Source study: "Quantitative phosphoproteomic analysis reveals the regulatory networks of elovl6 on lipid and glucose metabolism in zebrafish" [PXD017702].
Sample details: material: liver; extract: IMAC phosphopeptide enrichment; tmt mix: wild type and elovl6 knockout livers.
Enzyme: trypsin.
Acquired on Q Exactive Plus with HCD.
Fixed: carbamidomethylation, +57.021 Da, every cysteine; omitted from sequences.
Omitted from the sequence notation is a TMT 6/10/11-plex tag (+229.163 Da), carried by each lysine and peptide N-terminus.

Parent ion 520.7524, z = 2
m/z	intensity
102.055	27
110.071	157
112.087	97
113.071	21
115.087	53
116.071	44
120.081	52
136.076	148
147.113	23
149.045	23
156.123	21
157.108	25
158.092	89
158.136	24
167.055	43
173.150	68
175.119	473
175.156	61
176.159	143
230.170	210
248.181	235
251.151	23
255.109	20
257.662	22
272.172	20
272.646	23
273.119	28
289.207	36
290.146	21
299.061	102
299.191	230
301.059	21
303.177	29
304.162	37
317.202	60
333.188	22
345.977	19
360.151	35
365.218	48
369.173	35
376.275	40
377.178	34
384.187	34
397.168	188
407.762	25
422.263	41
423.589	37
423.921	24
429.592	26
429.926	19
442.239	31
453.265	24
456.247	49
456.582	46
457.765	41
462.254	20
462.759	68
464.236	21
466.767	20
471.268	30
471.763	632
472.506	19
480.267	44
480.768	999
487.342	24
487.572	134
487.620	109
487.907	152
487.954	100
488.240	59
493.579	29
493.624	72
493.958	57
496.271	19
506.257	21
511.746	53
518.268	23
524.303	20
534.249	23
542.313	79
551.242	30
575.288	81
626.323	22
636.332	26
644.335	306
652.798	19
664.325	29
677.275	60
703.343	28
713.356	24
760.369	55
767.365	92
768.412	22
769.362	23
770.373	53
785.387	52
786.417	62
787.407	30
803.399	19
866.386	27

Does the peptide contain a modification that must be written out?
Yes, it is modified: phosphorylation on S1.

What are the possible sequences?
S(+79.97)PGISDR, 99%

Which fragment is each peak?
prec-H3PO4 2+ = 471.763, y1 = 175.119, y6 = 644.335, tag ion = 230.170, b1 = 397.168, immonium R-NH3 = 112.087, y1-NH3 = 158.092, prec-H2O 2+ = 511.746, a1 = 369.173, y3-NH3 = 360.151, y3 = 377.178, b3 = 551.242, b4 = 664.325, y2-NH3 = 273.119, b6 = 866.386, a4 = 636.332, y1-H2O = 157.108, b3-H3PO4 = 453.265, y6-H2O = 626.323, b6-H3PO4 = 768.412, y2 = 290.146

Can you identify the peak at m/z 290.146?
m/z 290.146 = y2; the last 2 residues (DR), charge 1+.

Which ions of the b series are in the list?
b1, b3, b4 and b6.

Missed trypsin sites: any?
Zero missed sites.

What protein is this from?
Nuclear receptor corepressor 2 isoform X1 (ncor2, A0AC58G7M0), residues 946 to 952; the same sequence is also encoded elsewhere (other genes: 1).